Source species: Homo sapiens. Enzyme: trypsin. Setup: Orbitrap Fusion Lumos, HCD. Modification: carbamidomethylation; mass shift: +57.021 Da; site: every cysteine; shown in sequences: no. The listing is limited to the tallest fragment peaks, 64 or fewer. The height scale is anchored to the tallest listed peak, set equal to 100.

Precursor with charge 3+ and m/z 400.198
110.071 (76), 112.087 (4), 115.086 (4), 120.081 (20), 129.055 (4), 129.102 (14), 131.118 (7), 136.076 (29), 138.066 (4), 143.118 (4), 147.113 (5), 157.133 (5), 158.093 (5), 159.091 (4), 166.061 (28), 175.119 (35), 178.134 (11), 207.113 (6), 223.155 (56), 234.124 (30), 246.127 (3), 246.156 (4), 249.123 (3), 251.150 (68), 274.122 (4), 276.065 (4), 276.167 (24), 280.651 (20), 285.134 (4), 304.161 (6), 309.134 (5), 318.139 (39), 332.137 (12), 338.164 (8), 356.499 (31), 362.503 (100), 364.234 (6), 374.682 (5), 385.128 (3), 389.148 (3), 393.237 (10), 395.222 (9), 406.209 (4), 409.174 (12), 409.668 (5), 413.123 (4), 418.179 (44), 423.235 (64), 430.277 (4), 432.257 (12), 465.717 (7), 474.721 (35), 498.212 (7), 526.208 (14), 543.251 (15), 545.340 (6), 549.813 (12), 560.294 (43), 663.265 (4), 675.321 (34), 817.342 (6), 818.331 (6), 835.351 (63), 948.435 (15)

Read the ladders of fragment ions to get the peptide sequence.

The uncharged mass of the precursor at m/z 400.198 (3+) is 1197.572 Da.

Here is the y series, read from the C-terminus and starting from water plus a proton (19.018):
y1 175.119: +156.101 = R
y2 276.167: +101.048 = T
y3 423.235: +147.068 = F
y4 560.294: +137.059 = H
y5 675.321: +115.027 = D
y6 835.351: +160.030 = C(+57.02)
y7 948.435: +113.084 = L/I
From: last y ion; to: whole peptide (MH+); difference: 250.14 = a gap (could be H + L/I, in either order)

With a proton (1.007) as the starting point, the b ladder from the N-terminus reads:
b2 251.150: +250.143 = a gap (could be H + L/I, in either order)
b3 364.234: +113.084 = L/I

Result: <250.143>LCDHFTR, incomplete where a mass is shown. L = Leu or Ile.

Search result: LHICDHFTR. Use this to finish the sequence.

250.143 = LH (calculated 250.143)
The peptide's calculated mass is 1197.571 Da.

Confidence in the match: 99%
Peak identities: 362.50 = y8+++, 110.07 = immonium H, 251.15 = b2+, 423.24 = y3+, 835.35 = y6+, 223.16 = a2+, 418.18 = y6++, 560.29 = y4+, 474.72 = y7++, 175.12 = y1+, 675.32 = y5+, 276.17 = y2+, 280.65 = y4++, 120.08 = immonium F, 543.25 = y8++, 948.44 = y7+, 526.21 = int(HICD), 409.17 = y6-H2O++, 338.16 = y5++, 465.72 = y7-H2O++, 818.33 = y6-NH3+, 364.23 = b3+, 817.34 = y6-H2O+, 409.67 = y6-NH3++, 158.09 = y1-NH3+, 413.12 = int(CDH), 285.13 = int(HF), 112.09 = immonium R-NH3, 274.12 = int(IC), 406.21 = y3-NH3+, 276.07 = int(CD), 246.13 = int(IC-CO), 249.12 = int(FT), 389.15 = int(ICD)